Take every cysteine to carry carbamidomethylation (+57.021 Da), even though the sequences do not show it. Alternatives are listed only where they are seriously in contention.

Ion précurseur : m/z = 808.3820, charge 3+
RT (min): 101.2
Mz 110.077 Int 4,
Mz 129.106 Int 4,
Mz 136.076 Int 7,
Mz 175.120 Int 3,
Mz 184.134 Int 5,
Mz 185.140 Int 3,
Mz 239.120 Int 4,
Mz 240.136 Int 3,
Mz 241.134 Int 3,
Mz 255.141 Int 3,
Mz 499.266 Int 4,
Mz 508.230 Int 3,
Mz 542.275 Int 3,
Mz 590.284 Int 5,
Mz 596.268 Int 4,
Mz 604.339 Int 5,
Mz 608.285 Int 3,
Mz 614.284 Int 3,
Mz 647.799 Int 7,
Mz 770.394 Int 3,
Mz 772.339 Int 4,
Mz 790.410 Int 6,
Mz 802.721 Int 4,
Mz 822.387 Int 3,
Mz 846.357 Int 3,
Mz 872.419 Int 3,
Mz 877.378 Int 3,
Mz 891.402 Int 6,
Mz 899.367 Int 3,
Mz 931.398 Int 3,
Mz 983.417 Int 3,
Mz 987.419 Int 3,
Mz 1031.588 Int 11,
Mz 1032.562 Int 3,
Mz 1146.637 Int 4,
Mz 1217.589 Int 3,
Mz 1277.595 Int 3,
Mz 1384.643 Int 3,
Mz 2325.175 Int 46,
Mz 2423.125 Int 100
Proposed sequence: LGGRDDRPGS[Phospho]ADDLKGETAGSLR 0.90
Modifications: phosphorylation on S10 | Theoretical neutral mass: 2422.1238 Da | Error: +0.2 ppm | Matched intensity: 16% | Cleavages seen: 6 of 22 | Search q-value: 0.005 | Measured neutral mass: 2422.124 Da | Order not shown by the fragments: L1-D5, D6-R7, P8-D13, L14-K15, G16-E17, T18-L22
Fragment assignments:
m/z 175.120: y1
m/z 241.134: b5-H2O++
m/z 499.266: b5
m/z 590.284: b12-H3PO4++
m/z 604.339: y6
m/z 647.799: b13-H3PO4++
m/z 770.394: b7
m/z 790.410: y8
m/z 1031.588: y10

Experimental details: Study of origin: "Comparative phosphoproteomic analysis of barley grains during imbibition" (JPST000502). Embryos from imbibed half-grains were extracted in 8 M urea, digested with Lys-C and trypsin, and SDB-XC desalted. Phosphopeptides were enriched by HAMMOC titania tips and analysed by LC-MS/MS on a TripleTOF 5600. Sample details: organism: Hordeum vulgare; strain: Golden Promise; material: embryo; extract: phosphopeptide enrichment (HAMMOC, titania). For digestion, trypsin was used. The mass spectrometer was TripleTOF 5600.